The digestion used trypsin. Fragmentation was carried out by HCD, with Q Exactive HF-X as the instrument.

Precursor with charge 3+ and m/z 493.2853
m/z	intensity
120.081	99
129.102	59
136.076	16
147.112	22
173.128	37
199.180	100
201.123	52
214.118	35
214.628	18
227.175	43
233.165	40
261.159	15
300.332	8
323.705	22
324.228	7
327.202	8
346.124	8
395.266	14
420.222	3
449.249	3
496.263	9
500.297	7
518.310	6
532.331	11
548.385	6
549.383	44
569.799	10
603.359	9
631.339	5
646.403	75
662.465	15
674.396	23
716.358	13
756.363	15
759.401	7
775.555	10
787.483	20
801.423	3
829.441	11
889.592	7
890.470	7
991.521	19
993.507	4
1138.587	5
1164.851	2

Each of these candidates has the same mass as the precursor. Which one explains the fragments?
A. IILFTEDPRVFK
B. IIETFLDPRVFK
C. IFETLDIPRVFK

Result: A, IILFTEDPRVFK.

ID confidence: 0.99
Labelled peaks:
- 147.11: y1
- 646.40: y5
- 323.71: y5²⁺
- 890.47: y7
- 991.52: y8
- 496.26: y8²⁺
- 1138.59: y9
- 569.80: y9²⁺
- 227.18: b2
- 129.10: y1-H2O
- 199.18: a2
- 233.17: int LF-CO
- 261.16: int LF
- 346.12: int TED
- 500.30: int PRVF
- 120.08: imm. F